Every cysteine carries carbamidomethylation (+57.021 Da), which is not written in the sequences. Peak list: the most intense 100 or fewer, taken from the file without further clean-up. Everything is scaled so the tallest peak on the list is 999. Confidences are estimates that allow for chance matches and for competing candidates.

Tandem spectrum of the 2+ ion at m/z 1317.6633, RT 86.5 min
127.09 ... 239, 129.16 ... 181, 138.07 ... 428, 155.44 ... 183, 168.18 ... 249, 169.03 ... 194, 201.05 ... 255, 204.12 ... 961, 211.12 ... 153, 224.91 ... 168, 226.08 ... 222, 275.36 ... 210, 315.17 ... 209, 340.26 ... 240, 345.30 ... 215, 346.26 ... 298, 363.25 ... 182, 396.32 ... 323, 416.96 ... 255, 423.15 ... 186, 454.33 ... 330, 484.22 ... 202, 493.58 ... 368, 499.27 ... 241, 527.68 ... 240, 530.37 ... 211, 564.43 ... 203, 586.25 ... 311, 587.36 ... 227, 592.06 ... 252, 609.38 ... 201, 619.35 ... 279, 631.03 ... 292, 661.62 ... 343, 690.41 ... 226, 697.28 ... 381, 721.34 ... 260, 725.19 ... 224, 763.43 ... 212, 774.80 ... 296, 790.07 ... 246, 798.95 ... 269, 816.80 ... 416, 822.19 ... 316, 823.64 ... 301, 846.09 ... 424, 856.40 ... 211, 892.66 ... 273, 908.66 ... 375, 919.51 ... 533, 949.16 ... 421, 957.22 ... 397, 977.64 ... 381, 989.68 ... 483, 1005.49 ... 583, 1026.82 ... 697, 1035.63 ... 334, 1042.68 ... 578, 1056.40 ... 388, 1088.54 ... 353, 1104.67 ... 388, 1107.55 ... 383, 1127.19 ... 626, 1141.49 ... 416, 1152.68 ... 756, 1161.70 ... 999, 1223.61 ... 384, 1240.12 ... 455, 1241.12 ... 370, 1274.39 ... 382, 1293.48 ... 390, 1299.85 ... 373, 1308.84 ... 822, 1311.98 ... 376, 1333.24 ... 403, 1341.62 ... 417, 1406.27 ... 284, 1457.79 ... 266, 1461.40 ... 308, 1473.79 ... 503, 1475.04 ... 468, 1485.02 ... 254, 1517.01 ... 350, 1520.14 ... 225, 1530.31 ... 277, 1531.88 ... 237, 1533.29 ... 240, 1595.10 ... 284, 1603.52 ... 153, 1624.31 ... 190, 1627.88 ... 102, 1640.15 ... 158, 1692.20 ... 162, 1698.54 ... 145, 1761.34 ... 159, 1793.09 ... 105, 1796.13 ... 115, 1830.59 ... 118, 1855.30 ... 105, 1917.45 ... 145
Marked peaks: {"275.36": "y2 +QK", "346.26": "y3 +A", "493.58": "y4 +F", "564.43": "y5 +A", "1107.55": "y22^2", "892.66": "b9", "1005.49": "b10 +I", "1104.67": "b11 +V", "129.16": "y1-H2O", "1161.70": "y11 or b12", "1473.79": "y14 or b15", "1308.84": "precursor-H2O^2"}
Sequence: DASFYGGHGIVGAQIPLGCGLAFAQK - strong
Chemical formula: C119H180N32O34S
Backbone bonds with an ion: 8 of 25

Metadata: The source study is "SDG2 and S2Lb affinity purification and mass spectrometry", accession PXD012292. Source species: Arabidopsis thaliana. The protein sample was treated with trypsin for digestion. Data acquired on Orbitrap Fusion. Fragment m/z values are accurate only to about 0.5.